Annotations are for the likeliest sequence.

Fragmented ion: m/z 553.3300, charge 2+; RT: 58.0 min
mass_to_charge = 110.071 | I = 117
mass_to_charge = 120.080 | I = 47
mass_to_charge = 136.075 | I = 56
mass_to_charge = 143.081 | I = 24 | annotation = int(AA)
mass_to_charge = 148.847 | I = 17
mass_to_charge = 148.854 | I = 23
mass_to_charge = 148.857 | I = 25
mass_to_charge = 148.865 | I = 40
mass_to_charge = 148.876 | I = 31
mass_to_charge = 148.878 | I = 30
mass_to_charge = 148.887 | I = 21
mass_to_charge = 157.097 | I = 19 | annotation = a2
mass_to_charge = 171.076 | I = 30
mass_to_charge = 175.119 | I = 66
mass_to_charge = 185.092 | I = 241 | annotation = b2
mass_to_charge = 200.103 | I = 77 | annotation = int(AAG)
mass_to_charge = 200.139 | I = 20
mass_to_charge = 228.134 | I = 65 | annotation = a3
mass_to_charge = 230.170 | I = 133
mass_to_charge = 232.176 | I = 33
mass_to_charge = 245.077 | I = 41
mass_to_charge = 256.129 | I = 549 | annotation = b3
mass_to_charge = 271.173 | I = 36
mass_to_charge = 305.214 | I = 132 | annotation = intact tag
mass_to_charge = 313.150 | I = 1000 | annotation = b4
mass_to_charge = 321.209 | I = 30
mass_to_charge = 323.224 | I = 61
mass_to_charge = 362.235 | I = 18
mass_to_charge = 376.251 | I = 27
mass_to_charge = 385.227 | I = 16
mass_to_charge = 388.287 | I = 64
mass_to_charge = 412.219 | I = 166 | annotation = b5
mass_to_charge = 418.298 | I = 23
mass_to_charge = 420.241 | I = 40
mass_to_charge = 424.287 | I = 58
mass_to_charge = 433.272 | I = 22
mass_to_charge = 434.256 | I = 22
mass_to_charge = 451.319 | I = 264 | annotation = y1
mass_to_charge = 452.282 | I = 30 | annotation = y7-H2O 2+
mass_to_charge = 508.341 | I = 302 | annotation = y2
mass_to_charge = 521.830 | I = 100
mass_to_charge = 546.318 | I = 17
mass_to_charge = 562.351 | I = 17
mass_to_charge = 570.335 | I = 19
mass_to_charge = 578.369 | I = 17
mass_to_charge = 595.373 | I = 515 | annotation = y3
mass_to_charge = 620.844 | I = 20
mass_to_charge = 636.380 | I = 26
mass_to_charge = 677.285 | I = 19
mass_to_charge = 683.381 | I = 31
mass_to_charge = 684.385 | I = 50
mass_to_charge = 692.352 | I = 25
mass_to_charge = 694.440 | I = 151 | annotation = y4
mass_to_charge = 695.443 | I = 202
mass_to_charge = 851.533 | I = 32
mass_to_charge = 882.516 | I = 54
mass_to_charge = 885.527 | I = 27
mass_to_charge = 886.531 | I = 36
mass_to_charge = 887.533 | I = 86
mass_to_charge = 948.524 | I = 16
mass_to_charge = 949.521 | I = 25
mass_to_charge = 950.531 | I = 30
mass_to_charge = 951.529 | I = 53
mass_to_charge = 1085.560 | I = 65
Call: (ac)-AAAGVVSGK(tmtpro)
Match probability: 0.99
Molecular formula: C42[13C]7H85N11[15N]2O15
Calculated monoisotopic mass: 1104.6464 Da
Intensity explained: 63%
Bond coverage: 7 of 8
Source protein: TBC1 domain family member 15 (Tbc1d15, Q9CXF4)
Residues: 2-10
Organism: Mus musculus
Observed mass: 1104.645 Da

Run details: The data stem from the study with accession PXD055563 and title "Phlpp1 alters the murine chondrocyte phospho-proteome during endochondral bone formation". The sample is from Mus musculus. The study asks whether the phosphatases Phlpp1 and Phlpp2 regulate endochondral ossification and how their loss changes chondrocyte signaling. Chondrocytes from wild type, Phlpp1-/-, Phlpp2-/- and Phlpp1/2 double knockout mice were profiled by TMTpro-multiplexed total and phospho-proteomics, alongside transcriptomics. Conditions of this sample: material: chondrocytes; extract: total protein (unenriched); fraction: 09. Enzyme used for proteolysis: trypsin. For these measurements the instrument was Orbitrap Fusion Lumos.